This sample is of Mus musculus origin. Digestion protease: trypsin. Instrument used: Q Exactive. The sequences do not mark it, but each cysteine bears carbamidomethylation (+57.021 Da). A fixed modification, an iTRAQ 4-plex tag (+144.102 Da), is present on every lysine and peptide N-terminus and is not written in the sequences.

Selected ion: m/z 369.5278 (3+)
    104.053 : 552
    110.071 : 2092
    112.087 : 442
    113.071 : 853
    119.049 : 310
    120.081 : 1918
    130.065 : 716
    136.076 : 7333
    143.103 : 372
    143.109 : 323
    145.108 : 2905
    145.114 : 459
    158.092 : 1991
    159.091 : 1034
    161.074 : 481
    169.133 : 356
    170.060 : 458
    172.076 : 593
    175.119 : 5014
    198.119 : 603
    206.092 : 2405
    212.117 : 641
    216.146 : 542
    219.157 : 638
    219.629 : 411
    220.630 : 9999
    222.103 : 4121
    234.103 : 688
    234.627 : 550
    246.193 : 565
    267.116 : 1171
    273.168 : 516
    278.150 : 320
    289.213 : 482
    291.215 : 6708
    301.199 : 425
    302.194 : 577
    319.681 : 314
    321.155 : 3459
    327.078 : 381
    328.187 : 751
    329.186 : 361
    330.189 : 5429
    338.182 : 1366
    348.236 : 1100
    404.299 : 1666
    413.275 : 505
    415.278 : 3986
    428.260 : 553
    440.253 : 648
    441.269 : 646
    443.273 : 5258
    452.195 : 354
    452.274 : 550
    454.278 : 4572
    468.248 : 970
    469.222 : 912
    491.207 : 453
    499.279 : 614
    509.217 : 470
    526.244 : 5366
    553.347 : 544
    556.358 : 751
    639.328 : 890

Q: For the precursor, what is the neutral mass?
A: First m/z − 1.00728, then × 3: 1105.562 Da.

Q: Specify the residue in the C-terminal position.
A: The residue is arginine (R).

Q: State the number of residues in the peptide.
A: The peptide is 7 residues long.

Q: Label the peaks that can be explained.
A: [(104.053, "imm(M)"), (110.071, "imm(H)"), (112.087, "imm(R-NH3)"), (136.076, "imm(Y)"), (145.108, "intact tag"), (158.092, "y1-NH3"), (159.091, "imm(W)"), (175.119, "y1"), (234.627, "b2++"), (319.681, "b4++"), (321.155, "y2-NH3"), (338.182, "y2"), (440.253, "a2"), (452.195, "y3-NH3"), (468.248, "b2"), (469.222, "y3"), (509.217, "y4-NH3"), (526.244, "y4"), (639.328, "y5")]

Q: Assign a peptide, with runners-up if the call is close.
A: WHLGMYR
Confidence: 98%

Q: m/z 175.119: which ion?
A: You are looking at y1 at m/z 175.119, which corresponds to the last residue (R), charge 1+.

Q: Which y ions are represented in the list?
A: y1, y2, y3, y4 and y5.

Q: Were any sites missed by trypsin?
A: Zero missed sites.